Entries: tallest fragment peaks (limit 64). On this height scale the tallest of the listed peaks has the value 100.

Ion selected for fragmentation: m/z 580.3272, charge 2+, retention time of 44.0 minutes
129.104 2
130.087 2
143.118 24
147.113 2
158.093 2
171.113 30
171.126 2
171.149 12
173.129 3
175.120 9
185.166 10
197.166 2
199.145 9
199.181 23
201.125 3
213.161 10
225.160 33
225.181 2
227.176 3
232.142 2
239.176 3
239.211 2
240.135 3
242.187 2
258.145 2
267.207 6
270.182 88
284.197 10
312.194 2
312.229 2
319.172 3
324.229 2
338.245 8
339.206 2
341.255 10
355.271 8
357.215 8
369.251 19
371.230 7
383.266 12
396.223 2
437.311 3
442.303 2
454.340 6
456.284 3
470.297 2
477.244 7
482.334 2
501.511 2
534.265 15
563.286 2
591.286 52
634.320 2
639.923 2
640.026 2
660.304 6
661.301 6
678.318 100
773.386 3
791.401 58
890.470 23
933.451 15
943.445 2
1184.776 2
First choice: GLVVLSGGGTSGR (prob. 99%)
PTMs: none
Elemental formula: C48H86N16O17
Calculated mass: 1158.6357 Da
Share of listed intensity explained: 74%
Protein match: Glucokinase regulatory protein (GCKR, Q14397)
Location: 100-112
Precursor neutral mass: 1158.640 Da
Residues whose order the peaks leave open: G1-L2, G9-T10
Ions assigned:
175.120 → y1
232.142 → y2
319.172 → y3
477.244 → y5
534.265 → y6
591.286 → y7
678.318 → y8
791.401 → y9
890.470 → y10
171.113 → b2
270.182 → b3
369.251 → b4
482.334 → b5
158.093 → y1-NH3
660.304 → y8-H2O
773.386 → y9-H2O
143.118 → a2
242.187 → a3
341.255 → a4
454.340 → a5
171.149 → internal-VV-CO
173.129 → internal-LS-CO
185.166 → internal-LV-CO
199.145 → internal-VV
201.125 → internal-LS
213.161 → internal-LV
240.135 → internal-LSG-H2O
258.145 → internal-LSG
312.229 → internal-LVV
357.215 → internal-VLSG

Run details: The origin of the sample is Homo sapiens. Tandem mass spectra were obtained by HCD.